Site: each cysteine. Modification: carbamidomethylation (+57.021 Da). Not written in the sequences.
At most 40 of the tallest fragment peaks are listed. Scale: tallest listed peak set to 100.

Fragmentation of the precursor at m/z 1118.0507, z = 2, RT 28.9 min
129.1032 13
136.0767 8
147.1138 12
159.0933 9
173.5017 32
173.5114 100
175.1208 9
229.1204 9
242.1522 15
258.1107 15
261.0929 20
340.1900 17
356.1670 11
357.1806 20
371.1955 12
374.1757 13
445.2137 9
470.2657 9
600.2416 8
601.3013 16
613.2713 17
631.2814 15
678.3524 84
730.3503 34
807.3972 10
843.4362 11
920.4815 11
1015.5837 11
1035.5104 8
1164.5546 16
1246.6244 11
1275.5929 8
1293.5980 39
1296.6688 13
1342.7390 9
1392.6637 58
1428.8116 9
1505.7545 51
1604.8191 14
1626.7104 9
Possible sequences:
1) EMIQEVIVEEDLEPFEASK | 0.99
Modifications: none; Mass error: +9.1 ppm; Cleavages seen: 12 of 18; Source protein: Fatty acid synthase subunit alpha (FAS2, P19097); Location: 1120-1138; Organism: Saccharomyces cerevisiae; Observed mass: 2234.087 Da; Order not shown by the fragments: E1-M2, Q4-E5, P14-S18
Fragment assignments:
ion	m/z
y1-H2O	129.10
y1	147.11
int. EV	229.12
int. IQ	242.15
int. QE	258.11
b2	261.09
int. LEP	340.19
b3-H2O	356.17
int. QEV	357.18
int. IQE	371.20
b3	374.18
int. PFEA	445.21
int. IQEV	470.27
b5-H2O	613.27
b5	631.28
y6	678.35
b6	730.35
y7	807.40
b7	843.44
y8	920.48
y9	1035.51
y10	1164.55
y11-H2O	1275.59
y11	1293.60
y12	1392.66
y13	1505.75
y14	1604.82

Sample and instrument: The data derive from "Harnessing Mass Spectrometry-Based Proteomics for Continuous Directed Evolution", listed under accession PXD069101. The biological material was derived from Saccharomyces cerevisiae. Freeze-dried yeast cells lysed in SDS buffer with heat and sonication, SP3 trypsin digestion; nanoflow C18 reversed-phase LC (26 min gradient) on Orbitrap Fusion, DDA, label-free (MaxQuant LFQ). Sample conditions: method: nano C18 LC, Orbitrap Fusion DDA, label-free. The digest was prepared with trypsin. The technique used to fragment the peptides was HCD.